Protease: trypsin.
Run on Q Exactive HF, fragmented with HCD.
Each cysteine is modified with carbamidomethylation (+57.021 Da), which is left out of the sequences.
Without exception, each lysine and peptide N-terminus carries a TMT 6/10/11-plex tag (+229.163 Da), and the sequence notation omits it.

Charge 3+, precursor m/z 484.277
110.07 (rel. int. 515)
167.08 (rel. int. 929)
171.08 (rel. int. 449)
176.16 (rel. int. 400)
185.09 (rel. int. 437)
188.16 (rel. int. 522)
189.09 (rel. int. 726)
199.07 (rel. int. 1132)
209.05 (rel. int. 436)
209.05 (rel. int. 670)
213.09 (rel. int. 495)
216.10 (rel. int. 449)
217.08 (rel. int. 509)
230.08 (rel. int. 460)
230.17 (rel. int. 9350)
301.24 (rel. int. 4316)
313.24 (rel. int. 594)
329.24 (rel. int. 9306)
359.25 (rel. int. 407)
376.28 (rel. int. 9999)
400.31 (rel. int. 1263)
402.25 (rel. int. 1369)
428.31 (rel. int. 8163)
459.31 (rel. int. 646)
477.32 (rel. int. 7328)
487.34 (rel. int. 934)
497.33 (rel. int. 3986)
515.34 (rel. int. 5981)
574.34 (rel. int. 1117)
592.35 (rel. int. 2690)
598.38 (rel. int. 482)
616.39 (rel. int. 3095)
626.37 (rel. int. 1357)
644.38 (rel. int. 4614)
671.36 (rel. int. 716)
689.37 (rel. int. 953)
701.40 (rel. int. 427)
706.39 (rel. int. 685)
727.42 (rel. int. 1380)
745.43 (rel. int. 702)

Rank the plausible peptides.
VVSETNDTK
Estimated probability: 0.99
Alternatives: none in contention

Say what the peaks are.
189.09 internal SE-CO
199.07 internal SE-H2O
216.10 internal TN
217.08 internal SE
230.08 internal ND
230.17 tag ion
301.24 a1
329.24 b1
359.25 y1-NH3
376.28 y1
400.31 a2
428.31 b2
459.31 y2-H2O
477.32 y2
487.34 a3
497.33 b3-H2O
515.34 b3
574.34 y3-H2O
592.35 y3
616.39 a4
626.37 b4-H2O
644.38 b4
689.37 y4-NH3
706.39 y4
727.42 b5-H2O
745.43 b5

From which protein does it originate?
Keratin, type I cytoskeletal 18 (KRT18, P05783), residues 418 to 426.

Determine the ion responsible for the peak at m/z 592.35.
m/z 592.35: y3, the last 3 residues (DTK), charge 1+.